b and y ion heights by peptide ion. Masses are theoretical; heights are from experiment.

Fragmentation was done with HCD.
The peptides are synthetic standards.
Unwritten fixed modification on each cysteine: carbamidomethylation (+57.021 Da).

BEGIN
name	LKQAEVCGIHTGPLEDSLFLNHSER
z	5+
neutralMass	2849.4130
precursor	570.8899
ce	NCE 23
175.119   65 [y1],
242.186   71 [b2],
285.666   60 [b5(2+)],
321.651   64 [y5(2+)],
335.200   89 [b6(2+)],
378.193   129 [y6(2+)],
391.194   42 [y3],
406.535   64 [y10(3+)],
415.215   47 [b7(2+)],
432.224   89 [b12(3+)],
449.549   39 [y11(3+)],
451.728   830 [y7(2+)],
464.575   51 [b13(3+)],
502.270   56 [b14(3+)],
508.270   306 [y8(2+)],
528.253   82 [y4],
545.284   85 [b15(3+)],
551.786   505 [y9(2+)],
570.325   201 [b5],
583.626   37 [b16(3+)],
609.299   1000 [y10(2+)],
612.637   49 [b17(3+)],
619.322   51 [b11(2+)],
642.295   123 [y5],
647.832   833 [b12(2+)],
669.393   45 [b6],
673.820   412 [y11(2+)],
674.673   195 [y18(3+)],
696.359   157 [b13(2+)],
728.016   262 [y19(3+)],
730.362   83 [y12(2+)],
752.901   545 [b14(2+)],
755.379   108 [y6],
761.039   96 [y20(3+)],
817.422   142 [b15(2+)],
874.935   76 [b16(2+)],
902.448   64 [y7],
918.451   76 [b17(2+)]
END

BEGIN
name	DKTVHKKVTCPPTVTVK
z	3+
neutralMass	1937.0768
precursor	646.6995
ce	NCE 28
147.113   973 [y1],
244.129   207 [b2],
345.177   196 [b3],
347.229   225 [y3],
371.229   330 [y7(2+)],
581.304   280 [b5],
599.324   572 [b10(2+)],
741.451   1000 [y7],
747.927   629 [y13(2+)],
796.435   256 [b14(2+)],
797.461   402 [y14(2+)],
846.959   392 [b15(2+)],
847.985   855 [y15(2+)],
896.493   310 [b16(2+)]
END

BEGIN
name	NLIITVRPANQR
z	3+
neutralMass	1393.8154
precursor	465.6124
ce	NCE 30
175.119   37 [y1],
228.134   150 [b2],
341.218   62 [b3],
420.744   37 [y7(2+)],
471.267   219 [y8(2+)],
488.258   11 [y4],
527.809   708 [y9(2+)],
584.352   1000 [y10(2+)],
640.893   34 [y11(2+)]
END

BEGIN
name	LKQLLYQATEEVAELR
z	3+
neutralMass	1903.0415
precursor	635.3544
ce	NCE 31
175.119   132 [y1],
242.186   182 [b2],
244.645   11 [y4(2+)],
288.203   420 [y2],
294.179   59 [y5(2+)],
370.245   139 [b3],
417.246   297 [y3],
444.271   63 [b7(2+)],
473.746   44 [y8(2+)],
479.790   33 [b8(2+)],
483.329   225 [b4],
488.283   1000 [y4],
530.313   28 [b9(2+)],
573.293   27 [y10(2+)],
587.351   775 [y5],
594.835   9 [b10(2+)],
596.413   293 [b5],
654.825   27 [y11(2+)],
659.356   16 [b11(2+)],
716.394   906 [y6],
759.476   212 [b6],
845.436   720 [y7],
887.535   98 [b7],
895.986   15 [y15(2+)],
946.484   579 [y8],
958.572   138 [b8],
1017.521   540 [y9],
1059.620   50 [b9],
1145.580   67 [y10],
1188.662   33 [b10],
1308.643   11 [y11],
1317.705   37 [b11]
END

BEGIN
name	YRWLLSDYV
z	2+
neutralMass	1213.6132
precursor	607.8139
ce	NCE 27
118.086   168 [y1],
281.150   274 [y2],
320.172   51 [b2],
467.743   64 [b7(2+)],
619.335   201 [b4],
732.419   324 [b5],
819.451   76 [b6],
934.478   1000 [b7],
1097.542   405 [b8]
END

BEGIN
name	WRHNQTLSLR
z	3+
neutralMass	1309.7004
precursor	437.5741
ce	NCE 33
175.119   456 [y1],
188.121   8 [y3(2+)],
240.627   78 [b3(2+)],
244.663   13 [y4(2+)],
288.203   145 [y2],
297.648   389 [b4(2+)],
343.188   331 [b2],
359.216   12 [y6(2+)],
361.678   327 [b5(2+)],
375.235   1000 [y3],
412.202   92 [b6(2+)],
468.744   17 [b7(2+)],
480.247   353 [b3],
484.767   52 [y8(2+)],
488.319   896 [y4],
512.260   17 [b8(2+)],
562.818   200 [y9(2+)],
568.802   37 [b9(2+)],
589.367   804 [y5],
594.290   333 [b4],
717.425   165 [y6],
722.348   58 [b5],
823.396   23 [b6],
831.468   85 [y7],
968.527   8 [y8]
END

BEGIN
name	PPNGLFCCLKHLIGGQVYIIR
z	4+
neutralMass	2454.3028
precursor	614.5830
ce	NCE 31
175.119   195 [y1],
282.679   55 [y4(2+)],
288.203   174 [y2],
366.177   25 [b4],
401.287   401 [y3],
442.214   34 [b11(3+)],
479.261   89 [b5],
479.909   39 [b12(3+)],
564.350   1000 [y4],
598.304   176 [b16(3+)],
626.330   79 [b6],
631.327   36 [b17(3+)],
662.818   178 [b11(2+)],
663.419   410 [y5],
719.360   509 [b12(2+)],
775.902   135 [b13(2+)],
804.413   97 [b14(2+)],
832.924   229 [b15(2+)],
896.953   385 [b16(2+)],
905.520   334 [y8],
946.487   68 [b17(2+)],
1187.570   49 [b10]
END

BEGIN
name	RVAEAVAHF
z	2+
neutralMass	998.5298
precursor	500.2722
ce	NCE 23
166.086   18 [y1],
256.177   2 [b2],
303.145   250 [y2],
313.685   7 [b6(2+)],
327.214   3 [b3],
349.203   16 [b7(2+)],
374.182   87 [y3],
417.733   1000 [b8(2+)],
456.257   24 [b4],
473.251   10 [y4],
527.294   17 [b5],
544.288   18 [y5],
626.362   78 [b6],
697.399   325 [b7],
834.458   12 [b8],
843.436   8 [y8]
END

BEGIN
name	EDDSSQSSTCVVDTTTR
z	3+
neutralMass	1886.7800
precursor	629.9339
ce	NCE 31
245.077   49 [b2],
377.214   89 [y3],
478.262   385 [y4],
593.289   814 [y5],
662.226   87 [b6],
692.357   1000 [y6],
791.426   358 [y7],
951.456   192 [y8],
1052.504   79 [y9],
1097.369   92 [b10]
END